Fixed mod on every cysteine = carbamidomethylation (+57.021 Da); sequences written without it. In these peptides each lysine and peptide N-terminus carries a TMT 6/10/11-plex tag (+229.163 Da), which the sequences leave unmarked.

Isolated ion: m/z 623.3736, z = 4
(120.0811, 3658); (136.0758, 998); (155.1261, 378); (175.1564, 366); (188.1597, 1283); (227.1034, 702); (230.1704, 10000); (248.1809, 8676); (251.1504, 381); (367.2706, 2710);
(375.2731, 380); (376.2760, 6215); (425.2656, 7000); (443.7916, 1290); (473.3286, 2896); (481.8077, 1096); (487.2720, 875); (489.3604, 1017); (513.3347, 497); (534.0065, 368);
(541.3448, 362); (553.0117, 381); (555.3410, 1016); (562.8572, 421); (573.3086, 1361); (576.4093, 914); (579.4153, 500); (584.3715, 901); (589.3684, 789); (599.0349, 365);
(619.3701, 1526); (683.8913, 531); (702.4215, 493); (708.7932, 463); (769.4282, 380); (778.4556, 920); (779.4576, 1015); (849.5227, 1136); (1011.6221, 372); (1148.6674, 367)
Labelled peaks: 120.08 Imm-F; 136.08 Imm-Y; 230.17 whole tag; 367.27 y2++; 376.28 y1; 425.27 b3++; 481.81 b4++; 555.34 b5++; 562.86 y5++; 619.37 b6++; 683.89 b7++; 849.52 b3; 1011.62 y4
Match: FKDIFQEIYDKK
Match confidence: near certain, 99%
Modifications: only the fixed ones; Explained intensity: 56%; Cleavages seen: 8 of 11; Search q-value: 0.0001; From protein: Isocitrate dehydrogenase [NADP] cytoplasmic (Idh1, O88844); Location: 223-234; Species: Mus musculus; Neutral mass: 2489.465 Da; Order not shown by the fragments: F1-D3, Y9-D10

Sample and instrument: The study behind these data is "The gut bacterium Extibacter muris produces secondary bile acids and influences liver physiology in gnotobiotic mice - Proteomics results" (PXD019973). The sample was taken from Mus musculus. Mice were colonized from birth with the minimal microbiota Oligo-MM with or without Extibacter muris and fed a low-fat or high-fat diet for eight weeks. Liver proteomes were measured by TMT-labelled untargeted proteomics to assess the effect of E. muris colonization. Peptides were produced with trypsin as the protease. Instrument used: Q Exactive HF.